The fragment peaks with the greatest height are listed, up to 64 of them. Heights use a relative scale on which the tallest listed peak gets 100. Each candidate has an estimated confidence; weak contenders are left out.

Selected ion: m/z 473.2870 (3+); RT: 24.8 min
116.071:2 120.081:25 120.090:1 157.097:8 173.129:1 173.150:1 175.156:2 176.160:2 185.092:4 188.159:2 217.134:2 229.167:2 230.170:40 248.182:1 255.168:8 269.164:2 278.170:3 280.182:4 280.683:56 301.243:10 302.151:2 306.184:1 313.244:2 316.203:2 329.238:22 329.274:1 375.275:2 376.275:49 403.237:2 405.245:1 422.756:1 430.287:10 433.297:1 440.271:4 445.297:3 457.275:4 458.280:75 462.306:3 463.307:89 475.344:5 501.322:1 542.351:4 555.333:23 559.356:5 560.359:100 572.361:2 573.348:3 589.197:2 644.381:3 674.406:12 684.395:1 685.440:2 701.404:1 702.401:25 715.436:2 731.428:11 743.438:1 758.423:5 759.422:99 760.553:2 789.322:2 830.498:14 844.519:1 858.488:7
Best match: (tmt)-VEPFGVPSK(tmt) - near certain
Chemical formula: C61[13C]8H110N12[15N]2O17 | Error: +0.7 ppm | Share of listed intensity explained: 88% | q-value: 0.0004 | Taxon: Gallus gallus | Precursor neutral mass: 1416.839 Da
Interpreted peaks: 120.081 imm(F), 157.097 internal GV, 185.092 internal PS, 230.170 intact tag, 280.683 y3^2+, 301.243 a1, 302.151 internal PFG, 329.238 b1, 376.275 y1, 430.287 a2, 440.271 b2-H2O, 445.297 y2-H2O, 458.280 b2, 463.307 y2, 542.351 y3-H2O, 555.333 b3, 560.359 y3, 674.406 a4, 684.395 b4-H2O, 702.401 b4, 731.428 a5, 759.422 b5, 830.498 a6, 858.488 b6

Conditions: Species sampled: Gallus gallus. Experimental condition: strain: specific-pathogen-free chicken; material: bursa of Fabricius; fraction: 5. Digest: trypsin. Mass spectrometer Q Exactive Plus, fragmentation HCD.